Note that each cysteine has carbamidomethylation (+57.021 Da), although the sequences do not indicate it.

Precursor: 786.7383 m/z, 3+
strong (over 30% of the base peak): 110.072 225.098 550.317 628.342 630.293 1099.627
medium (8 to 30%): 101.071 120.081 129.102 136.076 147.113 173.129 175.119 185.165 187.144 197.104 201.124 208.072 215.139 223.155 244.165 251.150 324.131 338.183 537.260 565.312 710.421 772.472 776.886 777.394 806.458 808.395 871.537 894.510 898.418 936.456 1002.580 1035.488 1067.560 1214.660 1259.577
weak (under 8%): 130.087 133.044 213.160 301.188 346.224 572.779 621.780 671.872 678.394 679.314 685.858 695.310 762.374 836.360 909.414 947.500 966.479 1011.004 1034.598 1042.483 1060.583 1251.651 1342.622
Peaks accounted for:
y9+	1099.627
b2+	225.098
Imm-H	110.072
y9++	550.317
b11++	630.293
internal HL-CO	223.155
Imm-Y	136.076
b3+	338.183
internal HL	251.150
y1+	175.119
y18++	1067.560
b11+	1259.577
b9++	537.260
y8+	1002.580
b8+	936.456
y10+	1214.660
b7+	808.395
a2+	197.104
internal HAD	324.131
y4+	565.312
b14++ isotope	777.394
Imm-Q	101.071
b14++	776.886
y6+	806.458
b6+	695.310
b10++	572.779
b11-NH3++	621.780
y5+	678.394
Potential peptides:
1. SHLQDNIQHADPPVQILYNR | 99%
Modifications: none
Calculated mass: 2357.1876 Da
Precursor mass error: +2.3 ppm
Neutral mass: 2357.193 Da
Residues whose order the peaks leave open: S1-H2, Q4-N6, P13-V14, L17-N19

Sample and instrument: Origin (species): Homo sapiens. Recorded for this sample: material: kidney tissue; method: LC-MS/MS, Q Exactive HF. The technique used to fragment the peptides was HCD.